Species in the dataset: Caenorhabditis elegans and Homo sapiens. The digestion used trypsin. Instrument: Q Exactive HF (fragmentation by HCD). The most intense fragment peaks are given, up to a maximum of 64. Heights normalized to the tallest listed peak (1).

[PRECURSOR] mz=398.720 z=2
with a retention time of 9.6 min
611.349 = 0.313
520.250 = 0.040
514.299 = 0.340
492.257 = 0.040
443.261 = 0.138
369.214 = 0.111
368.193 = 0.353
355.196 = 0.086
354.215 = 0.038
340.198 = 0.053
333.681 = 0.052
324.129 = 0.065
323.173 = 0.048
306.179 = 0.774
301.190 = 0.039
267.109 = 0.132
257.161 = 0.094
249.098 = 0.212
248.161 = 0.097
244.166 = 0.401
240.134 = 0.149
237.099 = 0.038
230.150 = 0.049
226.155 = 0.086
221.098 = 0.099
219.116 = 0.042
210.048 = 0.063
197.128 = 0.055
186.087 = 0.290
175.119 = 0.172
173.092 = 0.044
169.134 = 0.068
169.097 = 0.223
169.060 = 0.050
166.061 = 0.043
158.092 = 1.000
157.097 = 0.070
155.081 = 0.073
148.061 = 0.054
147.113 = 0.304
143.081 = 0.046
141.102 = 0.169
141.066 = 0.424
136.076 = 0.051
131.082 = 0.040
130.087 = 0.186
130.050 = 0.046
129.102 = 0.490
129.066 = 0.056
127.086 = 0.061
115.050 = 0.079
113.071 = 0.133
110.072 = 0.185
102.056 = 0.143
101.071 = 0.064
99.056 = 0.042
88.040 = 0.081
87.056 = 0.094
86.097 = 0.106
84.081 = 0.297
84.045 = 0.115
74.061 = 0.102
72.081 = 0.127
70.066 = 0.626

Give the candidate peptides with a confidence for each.
NAPAAQPK 98%

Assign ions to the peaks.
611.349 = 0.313 y6
520.250 = 0.040 none
514.299 = 0.340 y5
492.257 = 0.040 none
443.261 = 0.138 y4
369.214 = 0.111 none
368.193 = 0.353 internal-PAAQ
355.196 = 0.086 y3-NH3
354.215 = 0.038 y3-H2O
340.198 = 0.053 none
333.681 = 0.052 none
324.129 = 0.065 none
323.173 = 0.048 none
306.179 = 0.774 y6²⁺
301.190 = 0.039 none
267.109 = 0.132 none
257.161 = 0.094 none
249.098 = 0.212 none
248.161 = 0.097 none
244.166 = 0.401 y2
240.134 = 0.149 internal-APA
237.099 = 0.038 none
230.150 = 0.049 none
226.155 = 0.086 y2-H2O
221.098 = 0.099 none
219.116 = 0.042 none
210.048 = 0.063 none
197.128 = 0.055 none
186.087 = 0.290 b2
175.119 = 0.172 none
173.092 = 0.044 none
169.134 = 0.068 none
169.097 = 0.223 internal-AP
169.060 = 0.050 b2-NH3
166.061 = 0.043 none
158.092 = 1.000 a2
157.097 = 0.070 none
155.081 = 0.073 none
148.061 = 0.054 none
147.113 = 0.304 y1
143.081 = 0.046 internal-AA
141.102 = 0.169 internal-AP-CO
141.066 = 0.424 none
136.076 = 0.051 none
131.082 = 0.040 none
130.087 = 0.186 y1-NH3
130.050 = 0.046 none
129.102 = 0.490 y1-H2O
129.066 = 0.056 none
127.086 = 0.061 none
115.050 = 0.079 none
113.071 = 0.133 none
110.072 = 0.185 none
102.056 = 0.143 none
101.071 = 0.064 immonium Q
99.056 = 0.042 none
88.040 = 0.081 none
87.056 = 0.094 a1
86.097 = 0.106 none
84.081 = 0.297 immonium K-NH3
84.045 = 0.115 immonium Q-NH3
74.061 = 0.102 none
72.081 = 0.127 none
70.066 = 0.626 immonium P

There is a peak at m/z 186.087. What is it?
Assignment for m/z 186.087: b2, i.e. the first 2 residues (NA), charge 1+.

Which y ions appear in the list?
y1, y2, y4, y5 and y6.